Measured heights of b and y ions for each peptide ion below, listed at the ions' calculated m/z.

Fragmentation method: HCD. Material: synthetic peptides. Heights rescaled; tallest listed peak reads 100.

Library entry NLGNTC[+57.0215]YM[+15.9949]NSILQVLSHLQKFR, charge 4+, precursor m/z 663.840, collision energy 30
175.119 : 9 = y1
228.134 : 36 = b2
285.156 : 7 = b3
322.187 : 5 = y2
456.942 : 5 = y11+++
458.262 : 8 = y7++
514.804 : 16 = y8++
564.338 : 21 = y9++
578.341 : 11 = y4
610.673 : 5 = y15+++
628.367 : 41 = y10++
684.909 : 100 = y11++
718.371 : 10 = y17+++
741.451 : 51 = y12++
752.054 : 9 = y18+++
784.967 : 21 = y13++
841.989 : 40 = y14++
915.506 : 33 = y15++
915.516 : 33 = y7
997.038 : 23 = y16++
1028.600 : 10 = y8
1077.053 : 10 = y17++

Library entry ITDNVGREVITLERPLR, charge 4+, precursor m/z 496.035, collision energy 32
175.119 : 2 = y1
215.139 : 3 = b2
271.182 : 2 = y4++
385.256 : 1 = y3
392.245 : 1 = y6++
442.769 : 1 = y7++
461.281 : 1 = y11+++
480.288 : 2 = y12+++
499.311 : 1 = y8++
513.311 : 1 = y13+++
548.846 : 1 = y9++
551.325 : 15 = y14+++
589.667 : 41 = y15+++
603.007 : 1 = b16+++
613.367 : 1 = y10++
623.350 : 100 = y16+++
847.465 : 1 = b15++
984.511 : 1 = b9

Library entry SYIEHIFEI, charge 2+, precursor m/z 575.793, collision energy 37
132.102 : 91 = y1
251.103 : 52 = b2
364.187 : 7 = b3
630.288 : 100 = b5
658.356 : 13 = y5
743.372 : 49 = b6
890.441 : 15 = b7
900.483 : 7 = y7
1019.483 : 6 = b8

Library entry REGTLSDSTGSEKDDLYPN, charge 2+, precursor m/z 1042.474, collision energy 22
230.114 : 33 = y2
286.151 : 2 = b2
393.177 : 6 = y3
506.261 : 2 = y4
557.304 : 2 = b5
732.334 : 2 = b14++
759.363 : 11 = b7
789.848 : 7 = b15++
846.390 : 12 = b16++
846.395 : 12 = b8
864.410 : 3 = y7
927.921 : 100 = b17++
947.443 : 4 = b9
976.448 : 8 = b18++
1091.496 : 2 = b11
1220.539 : 8 = b12
1325.586 : 5 = y12
1348.634 : 2 = b13
1578.688 : 3 = b15
1691.772 : 2 = b16
1854.835 : 5 = b17

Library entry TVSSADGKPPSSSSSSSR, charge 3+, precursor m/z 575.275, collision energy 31
175.119 : 2 = y1
201.123 : 32 = b2
288.155 : 5 = b3
436.215 : 2 = y4
441.202 : 2 = y9++
489.728 : 25 = y10++
523.247 : 2 = y5
553.775 : 2 = y11++
561.251 : 1 = b6
582.286 : 9 = y12++
601.288 : 1 = b13++
610.279 : 3 = y6
639.800 : 12 = y13++
675.318 : 11 = y14++
697.311 : 2 = y7
718.834 : 13 = y15++
762.350 : 100 = y16++
784.343 : 2 = y8
881.396 : 6 = y9
978.449 : 54 = y10

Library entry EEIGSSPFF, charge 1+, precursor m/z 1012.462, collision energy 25
166.086 : 1 = y1
259.092 : 5 = b2
313.155 : 9 = y2
372.177 : 5 = b3
410.207 : 100 = y3
429.198 : 5 = b4
497.239 : 30 = y4
516.230 : 3 = b5
584.271 : 3 = y5
603.262 : 14 = b6
641.293 : 7 = y6
700.315 : 2 = b7
754.377 : 20 = y7
847.383 : 7 = b8
883.420 : 1 = y8